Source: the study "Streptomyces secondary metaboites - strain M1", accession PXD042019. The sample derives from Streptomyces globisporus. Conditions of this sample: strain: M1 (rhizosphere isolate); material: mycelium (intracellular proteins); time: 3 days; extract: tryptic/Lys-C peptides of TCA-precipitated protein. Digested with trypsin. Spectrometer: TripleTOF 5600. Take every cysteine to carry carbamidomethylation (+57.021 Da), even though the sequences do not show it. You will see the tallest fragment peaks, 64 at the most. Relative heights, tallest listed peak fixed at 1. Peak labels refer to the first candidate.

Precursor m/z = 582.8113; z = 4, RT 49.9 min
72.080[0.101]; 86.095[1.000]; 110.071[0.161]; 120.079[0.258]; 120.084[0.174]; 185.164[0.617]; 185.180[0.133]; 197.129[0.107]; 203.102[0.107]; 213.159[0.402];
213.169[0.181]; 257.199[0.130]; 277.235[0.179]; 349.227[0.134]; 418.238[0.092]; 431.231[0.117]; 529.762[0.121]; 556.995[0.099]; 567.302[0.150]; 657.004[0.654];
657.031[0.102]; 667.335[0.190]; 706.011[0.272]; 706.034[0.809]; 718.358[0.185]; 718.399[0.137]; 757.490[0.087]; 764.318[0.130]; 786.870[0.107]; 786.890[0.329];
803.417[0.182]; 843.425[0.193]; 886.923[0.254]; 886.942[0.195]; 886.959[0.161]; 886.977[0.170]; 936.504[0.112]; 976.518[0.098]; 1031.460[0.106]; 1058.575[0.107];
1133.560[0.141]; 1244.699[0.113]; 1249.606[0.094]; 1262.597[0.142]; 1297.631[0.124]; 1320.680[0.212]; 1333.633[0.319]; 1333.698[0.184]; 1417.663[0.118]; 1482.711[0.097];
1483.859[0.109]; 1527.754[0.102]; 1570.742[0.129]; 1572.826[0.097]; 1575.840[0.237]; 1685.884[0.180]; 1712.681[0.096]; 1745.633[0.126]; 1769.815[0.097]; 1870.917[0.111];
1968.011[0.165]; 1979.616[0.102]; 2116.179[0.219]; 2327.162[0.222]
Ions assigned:
72.080 → imm(V)
86.095 → imm(L/I)
110.071 → imm(H)
120.079 → imm(F)
185.164 → a2
197.129 → int. PV
213.159 → b2
431.231 → int. FPVS
657.004 → y18+++
706.034 → y19+++
718.358 → y13++
786.890 → y14++
803.417 → y7-H2O
843.425 → y15++
886.942 → y16++
1320.680 → y12
Peptide: IVFPVSIHDAQSRGQSFGQVR
How sure: 0.90
Runners-up: none in contention
Monoisotopic mass: 2327.2135 Da | Error: +1.1 ppm | Matched intensity: 45% | Bond coverage: 7 of 20 | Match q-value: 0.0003 | Observed mass: 2327.216 Da